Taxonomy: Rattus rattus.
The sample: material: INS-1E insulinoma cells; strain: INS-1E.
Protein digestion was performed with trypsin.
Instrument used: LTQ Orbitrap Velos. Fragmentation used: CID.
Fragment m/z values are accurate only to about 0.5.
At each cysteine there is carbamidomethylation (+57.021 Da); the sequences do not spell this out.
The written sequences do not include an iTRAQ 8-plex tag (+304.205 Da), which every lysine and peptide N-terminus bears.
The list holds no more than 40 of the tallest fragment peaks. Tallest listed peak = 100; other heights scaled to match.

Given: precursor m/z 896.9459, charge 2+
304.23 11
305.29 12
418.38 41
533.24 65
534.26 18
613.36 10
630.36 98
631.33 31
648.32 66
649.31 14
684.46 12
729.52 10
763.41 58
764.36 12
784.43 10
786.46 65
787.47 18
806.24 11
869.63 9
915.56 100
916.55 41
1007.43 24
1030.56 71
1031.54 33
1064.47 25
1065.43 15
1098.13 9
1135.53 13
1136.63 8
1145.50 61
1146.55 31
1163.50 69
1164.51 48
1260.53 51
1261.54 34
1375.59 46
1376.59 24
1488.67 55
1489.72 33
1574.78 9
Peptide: LDDDDEGVPSSALR - 99%
Modifications: only the fixed ones; Chemical formula: C67[13C]7H121N20[15N]O30; Error: -1.2 ppm; Matched intensity: 86%; Backbone bonds with an ion: 8 of 13; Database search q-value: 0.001; Source protein: Cyclin-dependent kinase 5 (Cdk5, Q03114); Protein positions: 37-50; Precursor neutral mass: 1791.877 Da
Explained peaks: 418.38 b(1)+, 533.24 y(5)+ or b(2)+, 613.36 y(6)-NH3+, 630.36 y(6)+, 631.33 y(6)+ isotope, 648.32 b(3)+, 649.31 b(3)+ isotope, 729.52 y(7)+, 763.41 b(4)+, 764.36 b(4)+ isotope, 786.46 y(8)+, 787.47 y(8)+ isotope, 915.56 y(9)+, 916.55 y(9)+ isotope, 1007.43 b(6)+, 1030.56 y(10)+, 1031.54 y(10)+ isotope, 1064.47 b(7)+, 1065.43 b(7)+ isotope, 1135.53 a(8)+, 1145.50 y(11)+, 1146.55 y(11)+ isotope, 1163.50 b(8)+, 1164.51 b(8)+ isotope, 1260.53 y(12)+, 1261.54 y(12)+ isotope, 1375.59 y(13)+, 1376.59 y(13)+ isotope